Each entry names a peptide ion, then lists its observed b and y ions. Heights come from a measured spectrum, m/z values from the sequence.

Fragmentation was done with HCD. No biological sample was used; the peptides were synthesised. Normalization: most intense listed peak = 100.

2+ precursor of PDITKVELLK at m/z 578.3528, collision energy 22
147.113 59 y1
213.087 84 b2
260.197 21 y2
326.171 47 b3
373.281 23 y3
427.219 18 b4
448.758 5 b8++
472.313 100 y8++
502.324 13 y4
505.300 18 b9++
529.826 48 y9++
555.314 24 b5
601.392 35 y5
654.382 16 b6
729.487 34 y6
783.425 21 b7
830.535 79 y7
896.509 14 b8
943.619 64 y8
1009.593 65 b9
1058.646 20 y9

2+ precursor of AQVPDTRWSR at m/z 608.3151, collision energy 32
175.119 17 y1
200.103 100 b2
262.151 2 y2
299.171 17 b3
353.193 97 y5++
448.230 6 y3
459.233 37 y7++
508.767 13 y8++
511.251 2 b5
572.797 4 y9++
705.379 13 y5
768.400 3 b7
820.406 2 y6
917.459 26 y7
954.479 1 b8
1016.527 4 y8
1041.511 6 b9

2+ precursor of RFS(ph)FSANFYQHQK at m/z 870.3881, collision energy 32
147.113 8 y1
275.171 45 y2
304.177 29 b2
412.230 100 y3
540.289 19 y4
703.352 26 y5
733.306 25 b11++
797.335 25 b12++
850.421 11 y6
890.356 17 b7
964.464 13 y7
1035.501 9 y8
1037.424 26 b8
1122.533 13 y9
1200.487 11 b9
1269.601 19 y10
1328.546 43 b10

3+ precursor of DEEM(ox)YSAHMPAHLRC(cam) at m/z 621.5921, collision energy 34
179.048 32 y1
245.077 50 b2
293.150 11 y4++
328.668 3 y5++
335.150 6 y2
374.119 17 b3
377.195 20 y6++
442.715 8 y7++
448.234 12 y3
490.177 2 b8++
511.245 12 y8++
521.155 4 b4
546.763 7 y9++
585.293 16 y4
590.279 18 y10++
656.330 9 y5
671.811 21 y11++
745.328 11 y12++
753.382 100 y6
809.850 5 y13++
884.423 19 y7
1021.482 6 y8
1092.519 2 y9
1179.551 1 y10